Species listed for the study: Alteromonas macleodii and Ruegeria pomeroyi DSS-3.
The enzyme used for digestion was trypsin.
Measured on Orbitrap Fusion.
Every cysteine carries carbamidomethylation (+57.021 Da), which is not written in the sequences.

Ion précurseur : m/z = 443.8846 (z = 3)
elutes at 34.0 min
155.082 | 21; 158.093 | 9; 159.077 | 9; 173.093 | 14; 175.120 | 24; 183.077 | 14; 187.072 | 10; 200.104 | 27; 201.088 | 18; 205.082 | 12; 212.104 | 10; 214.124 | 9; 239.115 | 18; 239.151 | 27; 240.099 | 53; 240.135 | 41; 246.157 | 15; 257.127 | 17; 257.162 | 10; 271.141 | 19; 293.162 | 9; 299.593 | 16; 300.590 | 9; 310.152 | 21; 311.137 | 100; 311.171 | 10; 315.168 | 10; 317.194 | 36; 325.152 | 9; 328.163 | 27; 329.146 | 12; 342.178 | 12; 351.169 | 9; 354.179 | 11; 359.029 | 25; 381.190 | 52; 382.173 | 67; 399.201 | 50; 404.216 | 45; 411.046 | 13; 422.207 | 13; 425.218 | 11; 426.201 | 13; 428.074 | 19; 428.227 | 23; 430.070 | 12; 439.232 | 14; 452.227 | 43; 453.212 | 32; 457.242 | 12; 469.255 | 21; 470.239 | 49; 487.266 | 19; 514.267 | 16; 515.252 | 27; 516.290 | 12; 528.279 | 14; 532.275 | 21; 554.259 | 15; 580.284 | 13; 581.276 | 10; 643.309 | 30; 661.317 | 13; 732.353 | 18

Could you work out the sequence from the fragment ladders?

From precursor m/z 443.8846 and charge 3+, the neutral mass comes to 1328.632 Da.

Take water plus a proton (19.018) as the start and read the y series from the C-terminus:
y 205.082: +186.064 = a gap that could be W, or A + D, or E + G
y 404.216: +199.134 = a gap that could be A + K
y 532.275: +128.059 = Q
y 661.317: +129.042 = E
y 732.353: +71.036 = A
From the last y ion to the whole peptide (MH+): 597.29 = a gap that this step does not resolve

b-ion ladder, read starting at the N-terminus, from a single proton (1.007):
b2 257.127: +256.120 = possibly Q + Q
b3 328.163: +71.036 = A
b4 399.201: +71.038 = A
b5 470.239: +71.038 = A

The complement of y 732.353 lies 128.05 from b 470.239: Q

So far the sequence reads [256.120 Da]AAAQAEQ[199.134 Da][186.064 Da], with masses in place of the unread parts.

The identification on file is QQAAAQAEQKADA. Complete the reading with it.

Gap 256.120 -> QQ (256.117)
Gap 199.134 -> KA (199.132)
Gap 186.064 -> DA (186.064)
The whole peptide comes to 1328.632 Da, against 1328.632 measured.

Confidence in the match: secure
Peak assignments: b(3)-17 (311.137), b(4)-17 (382.173), b(2)-17 (240.099), b(4)-18 (381.190), b(4) (399.201), b(5) (470.239), y(4) (404.216), b(5)-18 (452.227), b(5)-17 (453.212), y(6)-18 (643.309), b(3) (328.163), internal-QA (200.104), y(5)-17 (515.252), b(3)-18 (310.152), y(5) (532.275), internal-QAA (271.141), y(7) (732.353), b(2)-18 (239.115), internal-AE (201.088), b(2) (257.127), y(5)-18 (514.267), internal-AE-28 (173.093), internal-AE-18 (183.077), y(6) (661.317), b(6)-18 (580.284), internal-QAE (329.146), internal-QAAA (342.178), internal-AEQK (457.242), y(2) (205.082), internal-QK (257.162), internal-KAD (315.168), b(6)-17 (581.276), y(2)-18 (187.072)